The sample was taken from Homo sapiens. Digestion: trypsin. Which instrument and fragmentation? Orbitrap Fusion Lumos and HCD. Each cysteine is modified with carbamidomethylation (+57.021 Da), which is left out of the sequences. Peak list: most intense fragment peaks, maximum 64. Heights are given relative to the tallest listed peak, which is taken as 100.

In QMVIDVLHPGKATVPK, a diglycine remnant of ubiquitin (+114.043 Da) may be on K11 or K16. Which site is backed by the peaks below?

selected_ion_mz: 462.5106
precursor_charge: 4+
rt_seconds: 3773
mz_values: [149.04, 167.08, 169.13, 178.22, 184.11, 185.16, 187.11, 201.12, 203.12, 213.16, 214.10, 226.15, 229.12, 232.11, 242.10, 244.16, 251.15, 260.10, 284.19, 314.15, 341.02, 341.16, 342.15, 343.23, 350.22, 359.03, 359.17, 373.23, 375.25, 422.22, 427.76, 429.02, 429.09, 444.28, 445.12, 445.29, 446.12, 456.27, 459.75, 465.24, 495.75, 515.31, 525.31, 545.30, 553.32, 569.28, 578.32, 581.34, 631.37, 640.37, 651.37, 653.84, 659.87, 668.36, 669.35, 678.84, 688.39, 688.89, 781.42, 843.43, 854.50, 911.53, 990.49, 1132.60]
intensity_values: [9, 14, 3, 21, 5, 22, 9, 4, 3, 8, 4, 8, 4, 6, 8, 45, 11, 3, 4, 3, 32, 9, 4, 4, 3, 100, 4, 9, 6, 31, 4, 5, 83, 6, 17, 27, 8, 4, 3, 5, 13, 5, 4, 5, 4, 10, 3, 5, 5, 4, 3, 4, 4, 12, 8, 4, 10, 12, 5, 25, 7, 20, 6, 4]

The ion evidence from y2+ at 244.16, y4+ at 444.28 and y5+ at 515.31 matches a modified K11 and not a modification on K16. The site of modification is K11; the peptide is QMVIDVLHPGK[+114.0429]ATVPK.

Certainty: 0.99
Peak identities: 226.15: y2-H2O+, 232.11: a2+, 242.10: b2-H2O+, 244.16: y2+, 260.10: b2+, 341.16: b3-H2O+, 342.15: b3-NH3+, 343.23: y3+, 350.22: VLH internal, 359.17: b3+, 444.28: y4+, 456.27: y8++, 459.75: b8-H2O++, 465.24: DVLH internal, 515.31: y5+, 569.28: b5-H2O+, 581.34: y10++, 688.39: y12++, 688.89: y12++ isotope, 781.42: b7-H2O+, 911.53: y8+